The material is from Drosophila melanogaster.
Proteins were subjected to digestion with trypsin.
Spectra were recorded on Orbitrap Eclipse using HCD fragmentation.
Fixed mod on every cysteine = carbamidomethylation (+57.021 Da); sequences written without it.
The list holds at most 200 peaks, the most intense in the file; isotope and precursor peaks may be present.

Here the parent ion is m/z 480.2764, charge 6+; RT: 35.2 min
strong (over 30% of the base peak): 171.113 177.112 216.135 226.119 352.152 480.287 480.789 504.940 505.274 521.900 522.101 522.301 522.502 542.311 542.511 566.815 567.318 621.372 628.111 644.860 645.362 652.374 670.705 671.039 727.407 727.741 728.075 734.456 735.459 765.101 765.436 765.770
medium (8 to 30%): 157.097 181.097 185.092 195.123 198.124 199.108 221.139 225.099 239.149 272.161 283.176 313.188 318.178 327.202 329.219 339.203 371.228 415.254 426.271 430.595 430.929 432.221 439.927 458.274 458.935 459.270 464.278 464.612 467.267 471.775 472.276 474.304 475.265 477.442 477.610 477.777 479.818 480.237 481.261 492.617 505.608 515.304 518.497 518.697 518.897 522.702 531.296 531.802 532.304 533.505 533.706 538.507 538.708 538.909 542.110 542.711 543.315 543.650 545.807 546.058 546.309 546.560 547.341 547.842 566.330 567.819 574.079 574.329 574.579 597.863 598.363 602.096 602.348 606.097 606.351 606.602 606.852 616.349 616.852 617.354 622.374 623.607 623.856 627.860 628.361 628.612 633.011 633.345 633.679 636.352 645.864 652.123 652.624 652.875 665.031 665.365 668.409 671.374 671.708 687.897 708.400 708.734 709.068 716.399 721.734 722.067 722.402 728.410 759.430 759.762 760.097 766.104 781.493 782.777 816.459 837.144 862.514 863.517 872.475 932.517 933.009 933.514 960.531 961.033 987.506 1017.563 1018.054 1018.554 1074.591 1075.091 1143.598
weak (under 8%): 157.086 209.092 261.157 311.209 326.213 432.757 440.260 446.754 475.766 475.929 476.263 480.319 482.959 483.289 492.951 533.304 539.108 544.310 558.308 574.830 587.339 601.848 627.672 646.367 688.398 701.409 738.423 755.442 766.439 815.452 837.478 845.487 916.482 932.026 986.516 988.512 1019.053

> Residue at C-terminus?
Lysine, K.

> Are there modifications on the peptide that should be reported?
No.

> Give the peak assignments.
- y2 +NK, 261.16
- y3 +G, 318.18
- y4 +N, 432.22
- y8^2+, 467.27
- y10^2+ +AQ, 566.82
- y11^2+ +V, 616.35
- y12^2+ +G, 644.86
- y13^3+ +H, 475.93
- y14^3+ +S, 504.94
- y17^3+ +LRD, 633.01
- y18^3+ +I, 670.71
- y19^3+ +I, 708.40
- y20^3+ +G, 727.41
- y21^3+ +I, 765.10
- b2 +GL, 171.11
- b3 +T, 272.16
- y10-NH3^2+, 558.31
- y12-NH3^2+, 636.35
- b6-H2O, 566.33
- precursor-NH3^6+, 477.44
- internal SKI-H2O, 311.21
- internal PSK, 313.19
- internal SKI, 329.22
- internal PSKI, 426.27
- y13^3+ iso1, 476.26
- precursor-NH3^6+ iso1, 477.61
- precursor-NH3^6+ iso2, 477.78
- y14^3+ iso1, 505.27
- y14^3+ iso2, 505.61
- y10^2+ iso1, 567.32
- y10^2+ iso2, 567.82
- y11^2+ iso1, 616.85
- y11^2+ iso2, 617.35
- y17^3+ iso1, 633.35
- y17^3+ iso2, 633.68
- y12^2+ iso1, 645.36
- y12^2+ iso2, 645.86
- y12^2+ iso3, 646.37
- y18^3+ iso1, 671.04
- y18^3+ iso2, 671.37
- y18^3+ iso3, 671.71
- y19^3+ iso1, 708.73
- y19^3+ iso2, 709.07
- y20^3+ iso1, 727.74
- y20^3+ iso2, 728.08
- y20^3+ iso3, 728.41
- y21^3+ iso1, 765.44
- y21^3+ iso2, 765.77
- y21^3+ iso3, 766.10

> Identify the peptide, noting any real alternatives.
GLTPSKIGIILRDSHGVAQVRFVNGNK (99%)

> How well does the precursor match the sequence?
With a calculated m/z of 480.2764, the error comes to +0.1 ppm.

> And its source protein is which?
Small ribosomal subunit protein uS15 (RpS13, Q03334), residues 44 to 70.

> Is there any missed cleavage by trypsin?
3 missed, following K6, R12 and R21.